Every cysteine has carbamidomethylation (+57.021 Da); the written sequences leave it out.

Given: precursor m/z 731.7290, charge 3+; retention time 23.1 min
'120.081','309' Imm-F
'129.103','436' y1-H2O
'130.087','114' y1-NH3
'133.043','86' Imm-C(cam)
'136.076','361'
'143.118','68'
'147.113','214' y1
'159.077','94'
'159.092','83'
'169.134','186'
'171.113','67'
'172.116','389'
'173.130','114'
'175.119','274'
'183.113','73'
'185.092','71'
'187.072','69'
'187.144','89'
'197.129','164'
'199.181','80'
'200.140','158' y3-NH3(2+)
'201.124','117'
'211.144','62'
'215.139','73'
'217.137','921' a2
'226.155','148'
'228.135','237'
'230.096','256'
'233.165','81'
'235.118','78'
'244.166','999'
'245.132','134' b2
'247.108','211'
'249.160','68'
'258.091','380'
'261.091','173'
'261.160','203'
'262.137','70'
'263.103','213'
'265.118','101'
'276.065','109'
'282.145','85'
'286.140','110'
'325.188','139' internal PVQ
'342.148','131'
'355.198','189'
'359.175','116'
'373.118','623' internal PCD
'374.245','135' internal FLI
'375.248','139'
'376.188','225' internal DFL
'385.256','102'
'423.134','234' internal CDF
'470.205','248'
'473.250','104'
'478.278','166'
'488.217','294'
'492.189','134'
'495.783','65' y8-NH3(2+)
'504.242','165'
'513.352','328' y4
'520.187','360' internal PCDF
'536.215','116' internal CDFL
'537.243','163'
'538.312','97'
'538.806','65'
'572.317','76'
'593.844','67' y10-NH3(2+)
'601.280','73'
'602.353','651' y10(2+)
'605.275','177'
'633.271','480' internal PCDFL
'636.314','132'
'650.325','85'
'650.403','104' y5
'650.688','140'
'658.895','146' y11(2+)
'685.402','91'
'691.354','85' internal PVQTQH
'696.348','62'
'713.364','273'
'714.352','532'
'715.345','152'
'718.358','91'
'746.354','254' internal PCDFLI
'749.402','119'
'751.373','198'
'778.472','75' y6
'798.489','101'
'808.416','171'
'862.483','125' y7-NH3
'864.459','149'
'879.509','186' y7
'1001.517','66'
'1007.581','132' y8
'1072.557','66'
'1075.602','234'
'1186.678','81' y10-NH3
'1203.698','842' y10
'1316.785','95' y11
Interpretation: MIPCDFLIPVQTQHPIRK, 99%
Precursor error: +2.4 ppm | Explained intensity: 42% | Bond coverage: 9 of 17 | Residues whose order the peaks leave open: M1-I2, P3-L7, P9-V10, P15-R17

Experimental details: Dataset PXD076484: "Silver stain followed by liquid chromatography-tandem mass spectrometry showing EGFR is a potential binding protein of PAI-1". Sample from Homo sapiens. Conditions of this sample: strain: Panc-1; material: pancreatic ductal adenocarcinoma cells; treatment: pull-down with bait Flag-PAI-1; extract: anti-Flag immunoprecipitate. The enzyme used for digestion was trypsin. MS instrument: Q Exactive Plus | fragmentation: HCD.